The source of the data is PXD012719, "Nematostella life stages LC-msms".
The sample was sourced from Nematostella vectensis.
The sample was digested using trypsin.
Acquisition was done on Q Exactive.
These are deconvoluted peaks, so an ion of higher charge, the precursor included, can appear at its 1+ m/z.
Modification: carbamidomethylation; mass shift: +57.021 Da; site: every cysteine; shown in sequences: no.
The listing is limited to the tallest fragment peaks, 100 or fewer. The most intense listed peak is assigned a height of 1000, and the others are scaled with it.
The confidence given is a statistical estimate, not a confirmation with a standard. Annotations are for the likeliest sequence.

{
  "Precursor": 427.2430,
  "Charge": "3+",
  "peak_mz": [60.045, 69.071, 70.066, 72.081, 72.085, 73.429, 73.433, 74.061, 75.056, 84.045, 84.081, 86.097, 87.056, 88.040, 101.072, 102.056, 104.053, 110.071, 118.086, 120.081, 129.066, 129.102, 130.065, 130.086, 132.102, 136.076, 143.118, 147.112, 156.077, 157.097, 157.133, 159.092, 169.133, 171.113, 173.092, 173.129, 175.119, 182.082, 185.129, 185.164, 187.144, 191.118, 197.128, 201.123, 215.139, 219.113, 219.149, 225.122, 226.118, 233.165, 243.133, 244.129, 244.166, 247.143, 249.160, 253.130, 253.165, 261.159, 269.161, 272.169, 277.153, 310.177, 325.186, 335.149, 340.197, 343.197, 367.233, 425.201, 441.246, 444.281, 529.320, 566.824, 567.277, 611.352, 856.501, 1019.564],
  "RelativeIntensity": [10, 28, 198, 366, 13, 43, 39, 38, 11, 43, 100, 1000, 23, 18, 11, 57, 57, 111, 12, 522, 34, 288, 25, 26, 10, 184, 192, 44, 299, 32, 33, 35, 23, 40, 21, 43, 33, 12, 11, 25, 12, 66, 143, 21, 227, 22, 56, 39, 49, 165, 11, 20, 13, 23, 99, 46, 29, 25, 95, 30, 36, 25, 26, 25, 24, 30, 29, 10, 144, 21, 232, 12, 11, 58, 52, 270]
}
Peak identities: y1 +R (175.119), y2 +P (272.169), y4 +TR (529.320), y7 +IVD (856.501), y8 +Y (1019.564), y9++ +I (566.824), b2 +FI (261.159), a2 (233.165), internal IY-CO (249.160), internal IY (277.153), imm(P) (70.066), imm(V) (72.081), imm(T) (74.061), imm(L/I) (86.097), imm(D) (88.040), imm(F) (120.081), imm(Y) (136.076)
Possible identities:
#1 FIYIVDTRPR (near certain, 98%)
Mods: none | Calculated mass: 1278.7085 Da | Mass error: -1.0 ppm | Matched intensity: 52% | Bond coverage: 6 of 9 | Source protein: phosphatidylinositol-3,5-bisphosphate 3-phosphatase (NEMVEDRAFT_v1g235730, A7SNP0) | Protein's organism: Nematostella vectensis